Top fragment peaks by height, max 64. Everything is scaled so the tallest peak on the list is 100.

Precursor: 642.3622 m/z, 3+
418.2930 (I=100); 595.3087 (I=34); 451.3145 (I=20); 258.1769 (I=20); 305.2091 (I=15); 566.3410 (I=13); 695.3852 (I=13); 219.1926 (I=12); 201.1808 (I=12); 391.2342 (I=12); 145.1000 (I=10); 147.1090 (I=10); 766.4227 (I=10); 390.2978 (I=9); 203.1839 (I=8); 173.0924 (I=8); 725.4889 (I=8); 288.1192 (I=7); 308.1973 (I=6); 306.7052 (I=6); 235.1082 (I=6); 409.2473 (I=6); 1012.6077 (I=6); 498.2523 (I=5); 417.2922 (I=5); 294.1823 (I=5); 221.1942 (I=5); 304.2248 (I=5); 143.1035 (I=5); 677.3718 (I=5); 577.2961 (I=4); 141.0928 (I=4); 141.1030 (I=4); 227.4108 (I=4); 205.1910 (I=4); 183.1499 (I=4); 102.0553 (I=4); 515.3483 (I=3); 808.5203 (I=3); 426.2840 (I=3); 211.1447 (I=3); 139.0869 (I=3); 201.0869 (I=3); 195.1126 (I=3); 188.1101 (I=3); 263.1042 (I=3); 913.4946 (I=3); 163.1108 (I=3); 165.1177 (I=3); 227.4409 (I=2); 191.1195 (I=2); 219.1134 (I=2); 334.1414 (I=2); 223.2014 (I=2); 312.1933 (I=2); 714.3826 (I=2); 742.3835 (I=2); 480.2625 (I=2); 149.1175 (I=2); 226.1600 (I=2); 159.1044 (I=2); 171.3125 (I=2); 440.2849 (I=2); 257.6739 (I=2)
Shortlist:
  [+304.2054]-LPPLTADFAEDK[+304.2054] | almost certain
Modifications: an iTRAQ 8-plex tag on the N-terminus and an iTRAQ 8-plex tag on K12; Mass error: -6.2 ppm; Explained intensity: 64%; Precursor neutral mass: 1924.065 Da; Peptide ends: one end was not made by the enzyme; Residues whose order the peaks leave open: P3-L4, T5-D7
Matched peaks: 451.3145 y1; 226.1600 y1++; 566.3410 y2; 695.3852 y3; 766.4227 y4; 913.4946 y5; 418.2930 b1; 515.3483 b2; 725.4889 b4; 1012.6077 b7; 677.3718 y3-H2O; 808.5203 b5-H2O; 390.2978 a1; 173.0924 int. TA; 183.1499 int. PL-CO; 195.1126 int. PP; 201.0869 int. AE; 211.1447 int. PL; 219.1134 int. FA; 235.1082 int. DF-CO; 263.1042 int. DF; 288.1192 int. TAD; 294.1823 int. PLT-H2O; 308.1973 int. PPL; 312.1933 int. PLT; 334.1414 int. ADF; 498.2523 int. PLTAD; 595.3087 int. PPLTAD; 102.0553 E immonium; 305.2091 intact tag

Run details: Organism(s): Capra hircus. Experimental condition: strain: Anhui white goat; material: ovary; itraq mix: prepubertal and pubertal ovaries. The proteins were cleaved with trypsin. Note that the instrument was Q Exactive HF.